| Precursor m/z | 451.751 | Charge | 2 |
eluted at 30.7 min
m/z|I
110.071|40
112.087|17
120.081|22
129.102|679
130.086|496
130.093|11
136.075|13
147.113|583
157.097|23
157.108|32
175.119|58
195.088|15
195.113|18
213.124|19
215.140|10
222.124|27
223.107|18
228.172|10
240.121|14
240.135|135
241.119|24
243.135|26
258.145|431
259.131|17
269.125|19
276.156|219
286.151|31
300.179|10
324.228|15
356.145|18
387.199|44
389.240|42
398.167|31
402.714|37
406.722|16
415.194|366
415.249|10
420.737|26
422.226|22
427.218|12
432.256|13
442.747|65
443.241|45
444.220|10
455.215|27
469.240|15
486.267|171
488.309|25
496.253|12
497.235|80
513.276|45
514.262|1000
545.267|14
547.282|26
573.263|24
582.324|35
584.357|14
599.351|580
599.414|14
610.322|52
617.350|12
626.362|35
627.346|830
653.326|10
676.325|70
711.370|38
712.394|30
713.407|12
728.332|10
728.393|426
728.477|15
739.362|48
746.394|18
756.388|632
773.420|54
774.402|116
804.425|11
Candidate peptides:
#1 REEVIEK, probability 99%
PTMs: none
Molecular formula: C38H67N11O14
Theoretical neutral mass: 901.4869 Da
Share of listed intensity explained: 85%
Neutral mass: 901.487 Da
Peptide ends: one end was not made by the enzyme
Residues whose order the peaks leave open: none
Peak annotations: 147.113 (y1) | 276.156 (y2) | 389.240 (y3) | 488.309 (y4) | 617.350 (y5) | 746.394 (y6) | 286.151 (b2) | 415.194 (b3) | 514.262 (b4) | 627.346 (b5) | 756.388 (b6) | 129.102 (y1-H2O) | 130.086 (y1-NH3) | 258.145 (y2-H2O) | 259.131 (y2-NH3) | 269.125 (b2-NH3) | 398.167 (b3-NH3) | 496.253 (b4-H2O) | 497.235 (b4-NH3) | 610.322 (b5-NH3) | 739.362 (b6-NH3) | 387.199 (a3) | 486.267 (a4) | 599.351 (a5) | 728.393 (a6) | 442.747 (precursor-H2O++) | 443.241 (precursor-NH3++) | 215.140 (int IE-CO) | 243.135 (int IE) | 112.087 (immonium R-NH3)

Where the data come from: The peptides come from proteins digested with trypsin. Fragmentation was carried out by HCD, with Orbitrap Exploris 480 as the instrument.